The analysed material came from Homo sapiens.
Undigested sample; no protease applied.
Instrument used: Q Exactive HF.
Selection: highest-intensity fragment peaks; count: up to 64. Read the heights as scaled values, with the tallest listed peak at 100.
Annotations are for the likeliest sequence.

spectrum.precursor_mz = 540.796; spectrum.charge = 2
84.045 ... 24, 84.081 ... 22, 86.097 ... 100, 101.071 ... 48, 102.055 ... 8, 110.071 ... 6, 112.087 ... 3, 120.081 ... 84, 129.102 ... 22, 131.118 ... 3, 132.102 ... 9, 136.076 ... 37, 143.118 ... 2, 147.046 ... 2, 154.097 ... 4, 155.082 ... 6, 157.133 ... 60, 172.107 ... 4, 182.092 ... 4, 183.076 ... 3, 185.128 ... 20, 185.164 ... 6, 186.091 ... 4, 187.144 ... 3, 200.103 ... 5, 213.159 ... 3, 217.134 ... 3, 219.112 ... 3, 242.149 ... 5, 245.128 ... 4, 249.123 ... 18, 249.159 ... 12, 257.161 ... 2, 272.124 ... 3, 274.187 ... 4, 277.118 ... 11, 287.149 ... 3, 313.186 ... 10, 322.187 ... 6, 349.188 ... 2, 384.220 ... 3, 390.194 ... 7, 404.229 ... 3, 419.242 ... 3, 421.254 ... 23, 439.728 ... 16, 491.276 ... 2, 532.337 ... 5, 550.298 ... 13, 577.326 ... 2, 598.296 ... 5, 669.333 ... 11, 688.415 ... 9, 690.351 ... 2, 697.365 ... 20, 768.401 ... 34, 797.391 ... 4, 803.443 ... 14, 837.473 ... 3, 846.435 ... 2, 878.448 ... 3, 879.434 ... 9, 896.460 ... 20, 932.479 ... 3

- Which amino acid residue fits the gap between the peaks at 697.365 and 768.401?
  gap=71.036; residue=alanine (A); residue mass=71.037

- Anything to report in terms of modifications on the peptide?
  None to report.

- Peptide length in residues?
  Residues: 9.

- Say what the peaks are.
  84.045 -> Imm-E-H2O, 86.097 -> Imm-L/I, 101.071 -> Imm-Q, 102.055 -> Imm-E, 112.087 -> Imm-R-NH3, 120.081 -> Imm-F, 157.133 -> a2, 172.107 -> QA-CO internal, 185.128 -> b2, 200.103 -> QA internal, 219.112 -> AF internal, 242.149 -> LQ internal, 249.123 -> FE-CO internal, 257.161 -> y2-NH3, 274.187 -> y2, 277.118 -> FE internal, 313.186 -> b3, 349.188 -> y5²⁺, 384.220 -> b4, 404.229 -> y3-NH3, 421.254 -> y3, 439.728 -> y7-H2O²⁺, 550.298 -> y4, 697.365 -> y5, 768.401 -> y6, 878.448 -> y7-H2O, 879.434 -> y7-NH3, 896.460 -> y7

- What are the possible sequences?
  ALQAFEFRV (firm, 99%)

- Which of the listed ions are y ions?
  y2, y3, y4, y5, y6 and y7.

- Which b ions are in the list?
  b2, b3 and b4.